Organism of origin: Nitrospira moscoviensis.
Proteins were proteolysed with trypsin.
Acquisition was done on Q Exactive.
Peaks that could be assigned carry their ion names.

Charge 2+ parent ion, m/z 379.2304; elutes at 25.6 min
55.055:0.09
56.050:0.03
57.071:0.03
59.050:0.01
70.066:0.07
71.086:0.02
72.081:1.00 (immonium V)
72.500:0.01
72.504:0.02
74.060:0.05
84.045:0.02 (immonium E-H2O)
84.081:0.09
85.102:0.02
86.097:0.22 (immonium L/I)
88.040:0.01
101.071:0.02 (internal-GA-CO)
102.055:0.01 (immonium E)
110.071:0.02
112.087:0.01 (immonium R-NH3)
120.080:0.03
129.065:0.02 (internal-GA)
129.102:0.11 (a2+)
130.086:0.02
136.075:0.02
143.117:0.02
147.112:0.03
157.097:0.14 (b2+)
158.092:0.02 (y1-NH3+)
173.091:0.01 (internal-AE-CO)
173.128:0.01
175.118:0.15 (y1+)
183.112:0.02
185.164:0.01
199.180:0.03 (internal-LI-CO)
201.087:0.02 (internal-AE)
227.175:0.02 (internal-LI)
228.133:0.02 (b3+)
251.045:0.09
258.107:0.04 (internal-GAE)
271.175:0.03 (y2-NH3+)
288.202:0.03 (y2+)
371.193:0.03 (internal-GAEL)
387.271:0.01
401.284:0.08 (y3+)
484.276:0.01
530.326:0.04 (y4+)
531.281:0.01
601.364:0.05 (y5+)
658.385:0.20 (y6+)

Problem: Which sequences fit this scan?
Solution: VGAELIR
How sure: 0.99